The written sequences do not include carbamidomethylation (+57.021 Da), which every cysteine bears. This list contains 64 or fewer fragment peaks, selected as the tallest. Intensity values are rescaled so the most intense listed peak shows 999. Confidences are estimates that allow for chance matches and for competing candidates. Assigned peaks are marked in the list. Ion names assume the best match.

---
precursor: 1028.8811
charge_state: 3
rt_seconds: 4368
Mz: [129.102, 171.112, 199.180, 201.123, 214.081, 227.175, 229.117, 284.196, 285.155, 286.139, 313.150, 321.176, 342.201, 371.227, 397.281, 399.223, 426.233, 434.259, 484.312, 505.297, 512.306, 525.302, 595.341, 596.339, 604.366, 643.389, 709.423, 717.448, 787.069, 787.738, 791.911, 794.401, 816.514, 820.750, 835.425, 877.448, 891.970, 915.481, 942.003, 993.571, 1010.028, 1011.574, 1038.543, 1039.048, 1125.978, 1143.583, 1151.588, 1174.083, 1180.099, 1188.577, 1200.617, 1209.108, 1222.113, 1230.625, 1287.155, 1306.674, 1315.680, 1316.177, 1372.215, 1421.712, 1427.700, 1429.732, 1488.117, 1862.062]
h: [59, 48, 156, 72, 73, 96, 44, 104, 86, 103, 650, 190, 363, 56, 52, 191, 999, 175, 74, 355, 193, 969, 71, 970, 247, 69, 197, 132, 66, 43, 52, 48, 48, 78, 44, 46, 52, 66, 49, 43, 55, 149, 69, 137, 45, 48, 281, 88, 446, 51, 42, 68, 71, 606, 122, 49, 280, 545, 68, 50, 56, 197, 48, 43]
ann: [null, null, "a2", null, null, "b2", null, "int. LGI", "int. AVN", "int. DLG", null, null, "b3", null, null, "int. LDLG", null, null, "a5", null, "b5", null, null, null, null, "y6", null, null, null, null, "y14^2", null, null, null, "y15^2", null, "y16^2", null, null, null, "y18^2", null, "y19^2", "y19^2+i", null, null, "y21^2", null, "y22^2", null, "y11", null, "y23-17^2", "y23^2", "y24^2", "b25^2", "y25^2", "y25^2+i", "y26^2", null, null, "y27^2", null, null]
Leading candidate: ILDLGITGPEGHVLSRPEEVEAEAVNRAI
Confidence: 99%
PTMs: none; Formula: C134H222N38O45; Calculated mass: 3083.6251 Da; Mass error: -1.2 ppm; Intensity explained: 41%; Bond coverage: 15 of 28; Stretches of unproven order: P9-E10, H12-V13, R16-E18, E19-E23, A24-V25, N26-I29

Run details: The sample was sourced from Homo sapiens. The experiment used HCD for fragmentation.